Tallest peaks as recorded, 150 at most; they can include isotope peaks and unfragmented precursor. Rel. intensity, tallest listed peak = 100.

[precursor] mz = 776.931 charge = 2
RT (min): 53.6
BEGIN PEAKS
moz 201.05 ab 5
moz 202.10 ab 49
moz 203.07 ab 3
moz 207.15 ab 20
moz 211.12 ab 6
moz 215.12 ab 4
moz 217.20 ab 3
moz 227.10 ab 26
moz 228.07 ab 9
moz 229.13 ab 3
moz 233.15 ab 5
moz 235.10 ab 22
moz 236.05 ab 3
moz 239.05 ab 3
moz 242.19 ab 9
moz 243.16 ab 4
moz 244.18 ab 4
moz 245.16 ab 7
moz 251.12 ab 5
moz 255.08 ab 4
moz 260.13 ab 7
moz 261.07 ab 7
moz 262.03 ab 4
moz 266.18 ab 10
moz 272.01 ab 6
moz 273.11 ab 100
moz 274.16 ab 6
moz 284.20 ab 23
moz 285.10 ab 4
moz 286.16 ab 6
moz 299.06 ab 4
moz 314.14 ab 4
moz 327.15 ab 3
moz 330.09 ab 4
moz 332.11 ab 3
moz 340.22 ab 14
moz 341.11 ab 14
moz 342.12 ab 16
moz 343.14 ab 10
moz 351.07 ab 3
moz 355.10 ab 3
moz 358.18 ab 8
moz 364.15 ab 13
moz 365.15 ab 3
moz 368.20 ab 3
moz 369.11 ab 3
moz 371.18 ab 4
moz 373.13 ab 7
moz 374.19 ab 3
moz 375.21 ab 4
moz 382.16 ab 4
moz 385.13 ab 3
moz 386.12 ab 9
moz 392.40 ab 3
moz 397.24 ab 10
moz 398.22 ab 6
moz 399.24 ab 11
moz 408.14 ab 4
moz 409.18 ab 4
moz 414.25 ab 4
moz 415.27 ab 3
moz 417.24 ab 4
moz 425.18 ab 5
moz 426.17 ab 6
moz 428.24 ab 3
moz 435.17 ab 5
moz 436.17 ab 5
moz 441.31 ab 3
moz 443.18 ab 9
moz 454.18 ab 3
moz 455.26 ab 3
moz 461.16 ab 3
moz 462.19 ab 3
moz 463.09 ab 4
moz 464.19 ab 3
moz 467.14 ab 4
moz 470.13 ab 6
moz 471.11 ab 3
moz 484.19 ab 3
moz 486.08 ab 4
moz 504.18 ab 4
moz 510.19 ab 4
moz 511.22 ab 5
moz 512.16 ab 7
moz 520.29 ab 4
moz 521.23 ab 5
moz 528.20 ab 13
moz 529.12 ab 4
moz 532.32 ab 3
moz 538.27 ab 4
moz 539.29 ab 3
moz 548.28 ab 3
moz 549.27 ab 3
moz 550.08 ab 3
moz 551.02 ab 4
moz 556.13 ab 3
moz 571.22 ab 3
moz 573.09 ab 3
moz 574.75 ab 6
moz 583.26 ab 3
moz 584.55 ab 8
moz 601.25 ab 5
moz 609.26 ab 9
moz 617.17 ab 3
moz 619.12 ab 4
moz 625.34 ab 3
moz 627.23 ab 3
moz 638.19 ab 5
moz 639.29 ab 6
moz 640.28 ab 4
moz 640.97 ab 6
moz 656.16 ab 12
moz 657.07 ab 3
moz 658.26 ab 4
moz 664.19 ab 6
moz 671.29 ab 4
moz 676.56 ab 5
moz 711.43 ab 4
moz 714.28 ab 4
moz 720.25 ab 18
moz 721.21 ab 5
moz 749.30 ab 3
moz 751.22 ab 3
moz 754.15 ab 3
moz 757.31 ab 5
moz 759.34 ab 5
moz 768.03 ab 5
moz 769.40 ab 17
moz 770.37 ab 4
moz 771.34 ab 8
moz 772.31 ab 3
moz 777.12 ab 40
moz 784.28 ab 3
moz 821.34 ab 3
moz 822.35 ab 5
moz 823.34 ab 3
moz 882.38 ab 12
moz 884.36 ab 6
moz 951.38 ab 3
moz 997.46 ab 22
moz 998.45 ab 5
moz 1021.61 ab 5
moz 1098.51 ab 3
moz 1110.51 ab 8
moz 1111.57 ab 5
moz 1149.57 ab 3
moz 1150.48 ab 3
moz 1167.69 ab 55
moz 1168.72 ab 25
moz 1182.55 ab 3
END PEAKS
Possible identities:
  SNAIGLDIIQMIHK, probability 0.99
Modified residues: none | Chemical formula: C68H117N19O20S | Calculated monoisotopic mass: 1551.8443 Da | Share of listed intensity explained: 41% | Bonds covered: 11 of 13 | Taxon: Bacillus subtilis | Measured neutral mass: 1551.847 Da | Order taken from the database: S1-N2, H13-K14
Annotation: b2+ at 202.10, a3+ at 245.16, b3-H2O+ at 255.08, y2-H2O+ at 266.18, b3+ at 273.11, y2+ at 284.20, a4+ at 358.18, b4-H2O+ at 368.20, b4-NH3+ at 369.11, b4+ at 386.12, y3+ at 397.24, b5-H2O+ at 425.18, b5-NH3+ at 426.17, b5+ at 443.18, y4+ at 528.20, y4+ M+1 at 529.12, b6-H2O+ at 538.27, y10++ at 584.55, y5+ at 656.16, y5+ M+1 at 657.07, b7+ at 671.29, y6+ at 769.40, y6+ M+1 at 770.37, y7+ at 882.38, y8+ at 997.46, y8+ M+1 at 998.45, y9+ at 1110.51, y9+ M+1 at 1111.57, y10+ at 1167.69, y10+ M+1 at 1168.72

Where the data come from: Material from Bacillus subtilis subsp. subtilis NCIB 3610 = ATCC 6051 = DSM 10 was analysed. Digestion: trypsin. For these spectra the fragmentation method was HCD. The fragment scans are low resolution (about ±0.5 m/z).